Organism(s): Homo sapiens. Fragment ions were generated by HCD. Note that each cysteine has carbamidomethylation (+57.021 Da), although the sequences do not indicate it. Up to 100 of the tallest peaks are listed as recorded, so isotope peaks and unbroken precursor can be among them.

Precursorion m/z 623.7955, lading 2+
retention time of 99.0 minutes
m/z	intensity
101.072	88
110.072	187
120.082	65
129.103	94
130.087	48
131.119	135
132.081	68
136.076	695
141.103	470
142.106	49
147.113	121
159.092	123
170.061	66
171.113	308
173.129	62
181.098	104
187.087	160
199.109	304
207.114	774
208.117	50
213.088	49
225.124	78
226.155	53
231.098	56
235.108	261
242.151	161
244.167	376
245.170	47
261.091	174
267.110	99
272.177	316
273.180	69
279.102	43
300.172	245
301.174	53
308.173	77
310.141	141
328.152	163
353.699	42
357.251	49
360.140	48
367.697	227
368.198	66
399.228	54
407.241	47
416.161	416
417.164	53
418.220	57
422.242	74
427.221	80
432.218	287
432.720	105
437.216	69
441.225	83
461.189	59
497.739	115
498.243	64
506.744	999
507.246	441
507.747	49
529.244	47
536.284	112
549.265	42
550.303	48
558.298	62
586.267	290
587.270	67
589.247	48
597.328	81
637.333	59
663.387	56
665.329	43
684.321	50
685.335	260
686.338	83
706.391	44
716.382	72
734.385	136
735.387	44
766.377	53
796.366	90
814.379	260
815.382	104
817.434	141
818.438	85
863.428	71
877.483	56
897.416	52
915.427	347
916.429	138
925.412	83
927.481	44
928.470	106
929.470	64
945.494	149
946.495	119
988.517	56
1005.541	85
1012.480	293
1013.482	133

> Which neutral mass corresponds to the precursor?
1245.576 Da = 2 × (m/z − 1.00728).

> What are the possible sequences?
{"YAPTEVGLHEM": 0.99}

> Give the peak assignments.
immonium H: 110.072
immonium Y: 136.076
int(GL): 171.113
int(PT-H2O): 181.098
int(PT): 199.109
a2: 207.114
a2 iso1: 208.117
int(TE-H2O): 213.088
int(TE): 231.098
b2: 235.108
y2-H2O: 261.091
int(HE): 267.110
y2: 279.102
int(GLH): 308.173
int(PTE-H2O): 310.141
int(PTE): 328.152
int(EVGL): 399.228
int(VGLH): 407.241
y3: 416.161
y3 iso1: 417.164
int(PTEV): 427.221
int(GLHE): 437.216
y9-H2O++: 497.739
y9-H2O++ iso1: 498.243
y9++: 506.744
y9++ iso1: 507.246
y9++ iso2: 507.747
y4: 529.244
b10++: 549.265
y5: 586.267
y5 iso1: 587.270
int(PTEVGL): 597.328
y6: 685.335
y6 iso1: 686.338
y7-H2O: 796.366
y7: 814.379
y7 iso1: 815.382
y8-H2O: 897.416
y8: 915.427
y8 iso1: 916.429
y9: 1012.480
y9 iso1: 1013.482